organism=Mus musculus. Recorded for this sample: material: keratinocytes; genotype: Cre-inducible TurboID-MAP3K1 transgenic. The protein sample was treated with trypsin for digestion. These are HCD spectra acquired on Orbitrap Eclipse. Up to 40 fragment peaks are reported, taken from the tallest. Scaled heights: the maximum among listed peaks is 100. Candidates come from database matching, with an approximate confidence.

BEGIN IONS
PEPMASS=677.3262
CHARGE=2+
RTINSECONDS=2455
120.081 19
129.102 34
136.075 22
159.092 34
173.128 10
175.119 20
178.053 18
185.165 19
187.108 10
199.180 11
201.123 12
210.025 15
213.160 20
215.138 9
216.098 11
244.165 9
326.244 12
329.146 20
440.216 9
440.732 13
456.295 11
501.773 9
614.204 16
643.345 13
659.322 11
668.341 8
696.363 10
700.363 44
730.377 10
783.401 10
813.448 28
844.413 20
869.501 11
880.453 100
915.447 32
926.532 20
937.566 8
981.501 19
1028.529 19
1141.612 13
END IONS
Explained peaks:
* 120.081 = immonium F
* 159.092 = immonium W
* 175.119 = y1
* 440.732 = y8 2+
* 696.363 = y6
* 783.401 = y7
* 880.453 = y8
* 981.501 = y9
Assignment: EGWTPSTFVSSR
Assignment confidence: fairly confident, 90%
Other candidates: none found
Chemical formula: C60H88N16O20
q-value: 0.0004
From protein: G patch domain-containing protein 1 (Gpatch1, Q9DBM1)
Residues: 69-80
Taxon: Mus musculus
Probable co-eluting peptide: LVILANNC[Carbamidomethyl]PALR [z=2] - b2 213.160, b3 326.244, y4 456.295, y7 844.413, y8 915.447, y9 1028.529, y10 1141.612